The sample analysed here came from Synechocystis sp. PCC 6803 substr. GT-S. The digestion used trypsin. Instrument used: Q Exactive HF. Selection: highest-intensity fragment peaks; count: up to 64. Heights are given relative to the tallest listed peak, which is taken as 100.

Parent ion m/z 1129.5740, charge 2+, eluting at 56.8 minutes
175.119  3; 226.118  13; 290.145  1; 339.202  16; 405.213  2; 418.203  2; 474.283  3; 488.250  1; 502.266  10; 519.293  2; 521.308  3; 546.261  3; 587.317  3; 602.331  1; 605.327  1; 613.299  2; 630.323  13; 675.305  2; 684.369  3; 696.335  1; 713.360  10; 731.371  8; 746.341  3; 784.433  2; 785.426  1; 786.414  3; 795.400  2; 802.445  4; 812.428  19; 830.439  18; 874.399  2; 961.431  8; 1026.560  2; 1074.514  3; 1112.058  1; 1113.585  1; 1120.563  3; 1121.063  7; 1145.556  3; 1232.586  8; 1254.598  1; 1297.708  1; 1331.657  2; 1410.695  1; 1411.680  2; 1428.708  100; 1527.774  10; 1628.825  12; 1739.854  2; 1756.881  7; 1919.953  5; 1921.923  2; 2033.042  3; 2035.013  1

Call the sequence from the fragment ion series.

The precursor m/z of 1129.5740 at charge 2+ translates to a neutral mass of 2257.133 Da.

y ladder as read from the C-terminus, with water plus a proton (19.018) as the base:
y1 175.119: +156.101 = R
y2 290.145: +115.026 = D
y3 418.203: +128.058 = Q
y4 546.261: +128.058 = Q
y5 675.305: +129.044 = E
y6 746.341: +71.036 = A
y7 874.399: +128.058 = Q
y8 961.431: +87.032 = S
y9 1074.514: +113.083 = L/I
y10 1145.556: +71.042 = A
y11 1232.586: +87.030 = S
y12 1331.657: +99.071 = V
y13 1428.708: +97.051 = P
y14 1527.774: +99.066 = V
y15 1628.825: +101.051 = T
y16 1756.881: +128.056 = Q
y17 1919.953: +163.072 = Y
y18 2033.042: +113.089 = L/I
Going from the last y ion to the whole peptide (MH+): 225.10 = a gap that may be P + Q (this step gives no order)

The b ions, taken from the N-terminus, build up from a proton (1.007):
b2 226.118: +225.111 = a gap that may be P + Q (this step gives no order)
b3 339.202: +113.084 = L/I
b4 502.266: +163.064 = Y
b5 630.323: +128.057 = Q
b6 731.371: +101.048 = T
b7 830.439: +99.068 = V
b9 1026.560: +196.121 = a gap that may be P + V (this step gives no order)
b10 1113.585: +87.025 = S
b12 1297.708: +184.123 = a gap that may be A + L/I (this step gives no order)

Together the steps give [gap 225.111]LYQTVPVSALSQAEQQDR, with each open stretch written as its mass. Leu and Ile weigh the same, so both are written L.

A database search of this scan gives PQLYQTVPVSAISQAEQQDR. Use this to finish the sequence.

- PQ: calculated 225.111, observed 225.111
Its calculated mass is 2257.134 Da, and the precursor gives 2257.133.

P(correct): 0.99
Assignments: 175.12 y1+, 226.12 b2+, 290.15 y2+, 339.20 b3+, 405.21 int(QLY), 418.20 y3+, 502.27 b4+, 546.26 y4+, 602.33 a5+, 613.30 b5-NH3+, 630.32 b5+, 675.31 y5+, 713.36 b6-H2O+, 731.37 b6+, 746.34 y6+, 802.45 a7+, 812.43 b7-H2O+, 830.44 b7+, 874.40 y7+, 961.43 y8+, 1026.56 b9+, 1074.51 y9+, 1113.59 b10+, 1120.56 prec-H2O++, 1121.06 prec-NH3++, 1145.56 y10+, 1232.59 y11+, 1297.71 b12+, 1331.66 y12+, 1410.70 y13-H2O+, 1411.68 y13-NH3+, 1428.71 y13+, 1527.77 y14+, 1628.83 y15+, 1739.85 y16-NH3+, 1756.88 y16+, 1919.95 y17+, 2033.04 y18+